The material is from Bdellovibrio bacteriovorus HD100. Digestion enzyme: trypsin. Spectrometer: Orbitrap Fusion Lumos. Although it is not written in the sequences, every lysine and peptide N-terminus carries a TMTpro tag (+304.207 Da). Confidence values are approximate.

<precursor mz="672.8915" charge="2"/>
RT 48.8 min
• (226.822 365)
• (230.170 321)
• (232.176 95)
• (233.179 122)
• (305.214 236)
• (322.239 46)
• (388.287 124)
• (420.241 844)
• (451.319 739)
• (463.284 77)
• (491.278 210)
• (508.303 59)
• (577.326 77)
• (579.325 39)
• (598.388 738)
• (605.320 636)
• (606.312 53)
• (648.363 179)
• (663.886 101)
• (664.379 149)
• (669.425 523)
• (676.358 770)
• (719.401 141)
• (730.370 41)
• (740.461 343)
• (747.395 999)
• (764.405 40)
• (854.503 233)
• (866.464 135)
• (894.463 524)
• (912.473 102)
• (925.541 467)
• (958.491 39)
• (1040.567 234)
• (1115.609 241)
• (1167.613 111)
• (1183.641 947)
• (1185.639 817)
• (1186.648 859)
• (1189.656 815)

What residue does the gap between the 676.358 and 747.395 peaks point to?
The gap amounts to 71.037; the matching residue is alanine (A) at residue mass 71.037.

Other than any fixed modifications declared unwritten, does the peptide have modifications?
None to report.

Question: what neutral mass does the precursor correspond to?
Subtract 1.00728 from the m/z and multiply the result by 2: 1343.768 Da.

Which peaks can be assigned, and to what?
whole tag at 305.214; b1+ at 420.241; y1+ at 451.319; b2+ at 491.278; a3+ at 577.326; y2+ at 598.388; b3+ at 605.320; a4+ at 648.363; prec-H2O++ at 663.886; prec-NH3++ at 664.379; y3+ at 669.425; b4+ at 676.358; a5+ at 719.401; b5-NH3+ at 730.370; y4+ at 740.461; b5+ at 747.395; y5+ at 854.503; a6+ at 866.464; b6+ at 894.463; y6+ at 925.541

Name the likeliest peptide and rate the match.
DANAAFK
Reliability: confident

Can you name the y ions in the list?
y1, y2, y3, y4, y5 and y6.

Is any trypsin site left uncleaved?
No missed sites.

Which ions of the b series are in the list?
b1, b2, b3, b4, b5 and b6.

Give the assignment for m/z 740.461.
At m/z 740.461 the ion is y4+, which denotes the last 4 residues (AAFK), charge 1+.